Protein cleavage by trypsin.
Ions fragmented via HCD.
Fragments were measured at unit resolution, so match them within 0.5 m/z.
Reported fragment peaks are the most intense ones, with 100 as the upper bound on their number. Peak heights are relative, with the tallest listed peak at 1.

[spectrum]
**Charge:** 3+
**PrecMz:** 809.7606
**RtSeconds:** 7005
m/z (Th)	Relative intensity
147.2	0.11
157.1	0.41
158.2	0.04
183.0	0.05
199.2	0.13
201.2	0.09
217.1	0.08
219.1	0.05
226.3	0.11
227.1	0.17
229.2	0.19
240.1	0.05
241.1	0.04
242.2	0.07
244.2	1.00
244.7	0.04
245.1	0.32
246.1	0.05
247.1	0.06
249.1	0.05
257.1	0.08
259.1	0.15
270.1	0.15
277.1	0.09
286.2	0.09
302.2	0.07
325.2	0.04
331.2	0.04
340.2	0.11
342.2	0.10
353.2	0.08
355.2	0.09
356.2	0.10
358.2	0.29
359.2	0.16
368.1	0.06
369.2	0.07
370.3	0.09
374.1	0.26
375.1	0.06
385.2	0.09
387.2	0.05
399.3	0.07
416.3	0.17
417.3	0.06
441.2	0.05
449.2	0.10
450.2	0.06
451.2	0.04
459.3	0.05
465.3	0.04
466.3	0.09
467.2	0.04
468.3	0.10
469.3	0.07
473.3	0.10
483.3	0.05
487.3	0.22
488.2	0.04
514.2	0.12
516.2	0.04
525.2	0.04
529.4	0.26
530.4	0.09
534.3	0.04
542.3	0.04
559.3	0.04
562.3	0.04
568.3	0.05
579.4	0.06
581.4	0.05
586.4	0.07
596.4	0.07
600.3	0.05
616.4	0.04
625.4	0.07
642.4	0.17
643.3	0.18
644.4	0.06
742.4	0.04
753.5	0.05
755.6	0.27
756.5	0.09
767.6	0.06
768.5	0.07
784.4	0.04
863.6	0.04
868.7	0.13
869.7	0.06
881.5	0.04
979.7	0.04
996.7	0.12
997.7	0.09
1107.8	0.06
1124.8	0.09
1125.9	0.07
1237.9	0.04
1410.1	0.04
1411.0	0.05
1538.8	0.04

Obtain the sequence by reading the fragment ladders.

Precursor at m/z 809.7606 and 3+, hence neutral mass 2426.260 Da.

y ladder as read from the C-terminus, with water plus a proton (19.018) as the base:
y1 147.2: +128.2 = K/Q
y2 244.2: +97.0 = P
y4 416.3: +172.1 = a gap that fits A + T, or D + G (order open)
y5 529.4: +113.1 = L/I
y6 642.4: +113.0 = L/I
y7 755.6: +113.2 = L/I
y8 868.7: +113.1 = L/I
y9 996.7: +128.0 = K/Q
y10 1124.8: +128.1 = K/Q
y11 1237.9: +113.1 = L/I
y 1538.8: +300.9 = a gap that fits D + W (order open)
Going from the last y ion to the whole peptide (MH+): 888.5 = residues left unassigned

Take a proton (1.007) as the start and read the b series from the N-terminus:
b 157.1: +156.1 = a gap that fits R, or G + V (order open)
b 270.1: +113.0 = L/I
b 385.2: +115.1 = D
b 514.2: +129.0 = E
b 643.3: +129.1 = E
b 742.4: +99.1 = V

Given the precursor mass, the b ion at 742.4 and the y ion at 1538.8 break bonds that are 147.1 apart: F

Reading, N- to C-terminus: <gap 156.1>LDEEVF<gap 300.9>L(K/Q)(K/Q)LLLL<gap 172.1>P(K/Q) (unresolved stretches are given as masses). I and L are not distinguished.

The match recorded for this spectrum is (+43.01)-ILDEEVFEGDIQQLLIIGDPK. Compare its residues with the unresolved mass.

156.1 = (+43.01)-I (calculated 156.090)
300.9 = EGD (calculated 301.091)
172.1 = GD (calculated 172.048)
Total: 2426.258 Da calculated, 2426.260 Da from the precursor.

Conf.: high, 90%
Interpreted peaks:
* 147.2 = y1
* 157.1 = b1
* 226.3 = y2-H2O
* 227.1 = y2-NH3
* 242.2 = a2
* 244.2 = y2
* 270.1 = b2
* 342.2 = y3-NH3
* 385.2 = b3
* 399.3 = y4-NH3
* 416.3 = y4
* 417.3 = y4 13C
* 514.2 = b4
* 529.4 = y5
* 530.4 = y5 13C
* 642.4 = y6
* 643.3 = b5
* 644.4 = b5 13C
* 742.4 = b6
* 755.6 = y7
* 756.5 = y7 13C
* 868.7 = y8
* 869.7 = y8 13C
* 979.7 = y9-NH3
* 996.7 = y9
* 997.7 = y9 13C
* 1124.8 = y10
* 1125.9 = y10 13C
* 1237.9 = y11
* 1538.8 = y14